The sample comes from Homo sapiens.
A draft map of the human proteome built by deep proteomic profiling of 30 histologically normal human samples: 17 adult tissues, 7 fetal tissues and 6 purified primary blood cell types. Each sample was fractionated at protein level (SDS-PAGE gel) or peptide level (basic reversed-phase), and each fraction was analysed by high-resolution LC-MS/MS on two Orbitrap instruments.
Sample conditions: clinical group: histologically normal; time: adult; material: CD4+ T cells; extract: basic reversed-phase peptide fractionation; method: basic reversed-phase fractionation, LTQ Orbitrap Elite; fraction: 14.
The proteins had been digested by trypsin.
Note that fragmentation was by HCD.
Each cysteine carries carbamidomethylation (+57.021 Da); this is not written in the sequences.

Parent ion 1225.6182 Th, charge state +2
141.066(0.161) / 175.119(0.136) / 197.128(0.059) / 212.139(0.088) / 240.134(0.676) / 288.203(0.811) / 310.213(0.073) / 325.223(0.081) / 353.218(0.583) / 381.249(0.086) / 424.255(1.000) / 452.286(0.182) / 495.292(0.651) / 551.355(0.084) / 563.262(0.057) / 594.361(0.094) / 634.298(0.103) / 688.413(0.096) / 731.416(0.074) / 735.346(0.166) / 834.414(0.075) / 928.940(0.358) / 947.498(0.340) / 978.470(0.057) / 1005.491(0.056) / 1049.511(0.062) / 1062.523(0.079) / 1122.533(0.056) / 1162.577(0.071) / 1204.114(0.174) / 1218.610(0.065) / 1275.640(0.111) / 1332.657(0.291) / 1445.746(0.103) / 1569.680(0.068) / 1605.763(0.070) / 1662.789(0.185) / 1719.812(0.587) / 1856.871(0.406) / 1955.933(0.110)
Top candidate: (+43.01)-PVIAAVHGGCIGGGVDLVTACDIR 99%
Precursor mass error: +0.5 ppm
Explained intensity: 89%
Bond coverage: 21 of 23
Protein: Delta(3,5)-Delta(2,4)-dienoyl-CoA isomerase, mitochondrial (ECH1, Q13011)
Location: 162-185
Neutral mass: 2449.222 Da
Order taken from the database: G14-V15, C21-D22
Peak identities: 175.12 y1+; 288.20 y2+; 563.26 y4+; 634.30 y5+; 735.35 y6+; 834.41 y7+; 947.50 y8+; 1062.52 y9+; 1218.61 y11+; 1275.64 y12+; 1332.66 y13+; 1445.75 y14+; 1605.76 y15+; 1662.79 y16+; 1719.81 y17+; 1856.87 y18+; 928.94 y18++; 1955.93 y19+; 978.47 y19++; 1049.51 y21++; 141.07 b1+; 240.13 b2+; 353.22 b3+; 424.26 b4+; 495.29 b5+; 594.36 b6+; 731.42 b7+; 1005.49 b10+; 212.14 a2+; 325.22 a3+